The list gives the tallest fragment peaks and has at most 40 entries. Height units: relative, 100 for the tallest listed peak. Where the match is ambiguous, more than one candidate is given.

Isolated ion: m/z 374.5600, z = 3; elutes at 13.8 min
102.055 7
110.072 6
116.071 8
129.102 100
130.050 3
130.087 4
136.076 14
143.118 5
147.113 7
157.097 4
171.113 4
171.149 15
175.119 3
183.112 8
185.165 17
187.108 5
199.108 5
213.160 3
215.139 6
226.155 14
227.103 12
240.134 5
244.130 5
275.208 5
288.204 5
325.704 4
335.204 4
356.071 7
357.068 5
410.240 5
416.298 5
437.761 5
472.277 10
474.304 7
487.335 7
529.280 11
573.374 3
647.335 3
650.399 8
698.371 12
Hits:
1) TKEIYAKLR (confident)
PTMs: none | Theoretical neutral mass: 1120.6604 Da | Precursor error: -2.0 ppm | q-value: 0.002 | Protein match: creatine kinase (C7ASM1) | Residues whose order the peaks leave open: T1-I4
Peak labels: 136.076 Y immonium, 472.277 b(4), 650.399 y(5), 487.335 y(4), 102.055 E immonium, 416.298 y(3), 288.204 y(2), 437.761 y(7)-H2O(2+), 325.704 y(5)(2+), 175.119 y(1)

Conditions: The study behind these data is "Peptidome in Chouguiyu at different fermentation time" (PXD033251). Sample organism: Siniperca chuatsi. The study profiles the peptidome of Chouguiyu, a traditional fermented mandarin fish, after 0, 4 and 8 days of fermentation, with three samples per time point. It aims to identify ACE inhibitory peptides, their precursor proteins, and the microbes whose proteases may form them. Conditions of this sample: material: fermented fish (Chouguiyu); treatment: spontaneous fermentation; time: 8 days fermentation; extract: peptide extract (0.01 M HCl, ethanol deproteinised). No digest: the peptides were measured without adding a protease. The instrument was Q Exactive HF, and the fragmentation method was HCD.